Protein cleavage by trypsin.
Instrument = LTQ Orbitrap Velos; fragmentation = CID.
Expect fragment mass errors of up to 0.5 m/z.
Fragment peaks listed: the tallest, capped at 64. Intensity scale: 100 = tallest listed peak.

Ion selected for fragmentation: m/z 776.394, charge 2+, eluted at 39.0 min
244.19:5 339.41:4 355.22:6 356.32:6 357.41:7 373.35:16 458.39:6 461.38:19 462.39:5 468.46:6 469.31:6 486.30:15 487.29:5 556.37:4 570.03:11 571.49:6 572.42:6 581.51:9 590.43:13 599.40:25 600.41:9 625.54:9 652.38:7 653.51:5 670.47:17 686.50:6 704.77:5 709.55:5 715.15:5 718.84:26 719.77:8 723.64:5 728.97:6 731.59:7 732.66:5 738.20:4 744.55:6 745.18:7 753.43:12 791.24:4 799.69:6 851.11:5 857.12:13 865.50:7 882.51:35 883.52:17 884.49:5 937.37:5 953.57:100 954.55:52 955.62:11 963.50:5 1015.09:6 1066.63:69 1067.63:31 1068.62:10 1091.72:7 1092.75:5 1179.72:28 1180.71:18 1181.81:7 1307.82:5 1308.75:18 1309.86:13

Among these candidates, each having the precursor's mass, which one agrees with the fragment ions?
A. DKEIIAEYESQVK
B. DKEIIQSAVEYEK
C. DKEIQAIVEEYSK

Option A, DKEIIAEYESQVK. b and y ion matches: 17 for A, 11 for B and 9 for C.

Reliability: 98%
Interpreted peaks:
244.19  b2
355.22  b3-18
373.35  b3
458.39  a4
461.38  y4
462.39  y4+i
469.31  b4-17
486.30  b4
487.29  b4+i
571.49  a5
581.51  b5-18 or y10-18^2
590.43  y5
599.40  b5
600.41  b5+i
652.38  b6-18
670.47  b6
718.84  y12^2
753.43  y6
865.50  y7-17
882.51  y7
883.52  y7+i
953.57  y8
954.55  y8+i
1066.63  y9
1067.63  y9+i
1091.72  b9
1092.75  b9+i
1179.72  y10
1180.71  y10+i
1308.75  y11
1309.86  y11+i